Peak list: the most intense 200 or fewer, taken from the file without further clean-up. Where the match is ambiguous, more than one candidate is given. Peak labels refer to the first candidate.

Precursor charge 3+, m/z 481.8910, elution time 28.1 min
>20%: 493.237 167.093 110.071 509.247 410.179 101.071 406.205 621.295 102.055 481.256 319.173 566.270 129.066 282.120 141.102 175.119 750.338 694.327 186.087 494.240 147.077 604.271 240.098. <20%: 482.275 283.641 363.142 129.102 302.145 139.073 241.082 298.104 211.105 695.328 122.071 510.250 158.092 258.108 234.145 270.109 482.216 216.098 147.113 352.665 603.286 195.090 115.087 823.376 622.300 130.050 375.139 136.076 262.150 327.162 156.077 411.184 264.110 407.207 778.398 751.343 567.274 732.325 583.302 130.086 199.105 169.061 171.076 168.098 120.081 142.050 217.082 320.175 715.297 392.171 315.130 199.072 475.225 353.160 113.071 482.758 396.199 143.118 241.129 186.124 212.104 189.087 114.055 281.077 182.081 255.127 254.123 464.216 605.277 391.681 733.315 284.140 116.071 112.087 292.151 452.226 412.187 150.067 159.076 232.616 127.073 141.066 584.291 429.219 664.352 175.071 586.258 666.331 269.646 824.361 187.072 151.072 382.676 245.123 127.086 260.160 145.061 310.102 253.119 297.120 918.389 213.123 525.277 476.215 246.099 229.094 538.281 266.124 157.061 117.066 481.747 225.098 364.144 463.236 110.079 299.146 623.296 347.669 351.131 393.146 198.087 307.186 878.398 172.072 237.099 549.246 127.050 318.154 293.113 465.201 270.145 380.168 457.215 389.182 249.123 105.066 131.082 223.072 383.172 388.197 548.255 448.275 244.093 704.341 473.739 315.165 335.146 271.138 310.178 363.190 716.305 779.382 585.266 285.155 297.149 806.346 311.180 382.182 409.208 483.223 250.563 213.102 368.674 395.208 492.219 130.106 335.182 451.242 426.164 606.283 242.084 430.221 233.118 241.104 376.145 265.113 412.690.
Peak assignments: y1 +R at 175.119, y2 +S at 262.150, y3 +G at 319.173, y4 +S at 406.205, y5 +S at 493.237, y6 +Q at 621.295, y7 +E at 750.338, y8 +Q at 878.398, b2 +H[Carbamidomethyl]S at 282.120, b3 +Q at 410.179, b4 +V at 509.247, b4 2+ at 255.127, b5 +G at 566.270, b5 2+ at 283.641, b6 +Q at 694.327, b6 2+ at 347.669, b7 +E at 823.376, b8 2+ +Q at 476.215, y1-NH3 at 158.092, y2-NH3 at 245.123, y3-NH3 at 302.145, y4-H2O at 388.197, y4-NH3 at 389.182, y4-NH3 2+ at 195.090, y5-H2O at 475.225, y6-H2O at 603.286, y6-NH3 at 604.271, y7-H2O at 732.325, y7-NH3 at 733.315, y9-NH3 at 918.389, b2-H2O at 264.110, b3-H2O at 392.171, b4-NH3 at 492.219, b5-H2O at 548.255, b5-NH3 at 549.246, b7-NH3 at 806.346, a1 at 167.093, a2 at 254.123, a3 at 382.182, a4 at 481.256, a6 at 666.331, int. SG-CO at 117.066, int. SG-H2O at 127.050, int. SG at 145.061, int. SS-CO at 147.077, int. SS-H2O at 157.061, int. SS at 175.071, int. GQ at 186.087, int. SQ-H2O at 198.087, int. SQ at 216.098, int. QE-H2O at 240.098, int. QE at 258.108, int. QVG at 285.155, int. GQE-H2O at 297.120, int. GQE at 315.130, int. SQV at 315.165, immonium Q at 101.071, immonium E at 102.055, immonium H at 110.071, immonium R-NH3 at 112.087, a1 iso1 at 168.098, b2-H2O iso1 at 265.113, b5 2+ iso1 at 284.140, y3 iso1 at 320.175, y4 iso1 at 407.207, b3 iso1 at 411.184, b3 iso2 at 412.187, y5 iso1 at 494.240, b4 iso1 at 510.250, b5 iso1 at 567.274, y6-NH3 iso1 at 605.277, y6-NH3 iso2 at 606.283, y6 iso1 at 622.300, b6 iso1 at 695.328, y7 iso1 at 751.343
Matches:
  H[Carbamidomethyl]SQVGQEQSSGSR | possible, 40%
  [Carbamidomethyl]-HSQVGQEQSSGSR | unlikely, 35%
Same sequence; the site is what is uncertain.

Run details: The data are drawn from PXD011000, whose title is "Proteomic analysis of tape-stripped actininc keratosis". The sample was taken from Homo sapiens. Tape-stripped stratum corneum; RapiGest extraction with sonication and heating, TCEP reduction, iodoacetamide alkylation, trypsin digestion, Oasis HLB desalting; label-free LC-MS/MS on Q Exactive. Sample conditions: material: skin stratum corneum (tape strip); clinical group: normal skin. Enzyme: trypsin. Acquired on Q Exactive with HCD.